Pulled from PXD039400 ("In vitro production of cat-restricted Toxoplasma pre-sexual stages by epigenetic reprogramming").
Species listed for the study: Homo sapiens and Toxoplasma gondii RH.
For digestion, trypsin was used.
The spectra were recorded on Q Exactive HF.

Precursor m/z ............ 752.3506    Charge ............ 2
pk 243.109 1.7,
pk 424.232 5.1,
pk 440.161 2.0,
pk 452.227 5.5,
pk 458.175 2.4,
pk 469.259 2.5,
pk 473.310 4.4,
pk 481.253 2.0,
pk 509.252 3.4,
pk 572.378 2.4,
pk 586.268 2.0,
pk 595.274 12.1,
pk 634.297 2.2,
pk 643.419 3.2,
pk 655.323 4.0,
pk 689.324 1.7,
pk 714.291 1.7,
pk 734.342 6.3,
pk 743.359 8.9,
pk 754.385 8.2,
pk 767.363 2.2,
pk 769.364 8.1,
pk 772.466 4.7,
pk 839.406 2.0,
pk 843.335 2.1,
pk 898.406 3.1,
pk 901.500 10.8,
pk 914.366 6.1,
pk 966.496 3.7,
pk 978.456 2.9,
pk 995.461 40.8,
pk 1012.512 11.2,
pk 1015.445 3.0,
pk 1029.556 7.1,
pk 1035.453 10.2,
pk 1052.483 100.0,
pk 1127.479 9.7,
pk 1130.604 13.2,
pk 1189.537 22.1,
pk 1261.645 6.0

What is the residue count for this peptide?
Residue count: 14.

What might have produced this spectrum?
GSGLHGPENGEFFR
Assignment confidence: 0.90
Lower-ranked matches: none found

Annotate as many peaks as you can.
ion	m/z
y3	469.26
y5	655.32
y6	769.36
y7	898.41
y8	995.46
y9	1052.48
y10	1189.54
y10(2+)	595.27
b5	452.23
b6	509.25
b11	1035.45
y10-18(2+)	586.27
a5	424.23
a6	481.25
Probably co-isolated: QNMTQEEAVNLVK [z=2] - b2 243.11, y4 473.31, y5 572.38, y6 643.42, y8 901.50, y9 1029.56, y10 1130.60, y11 1261.65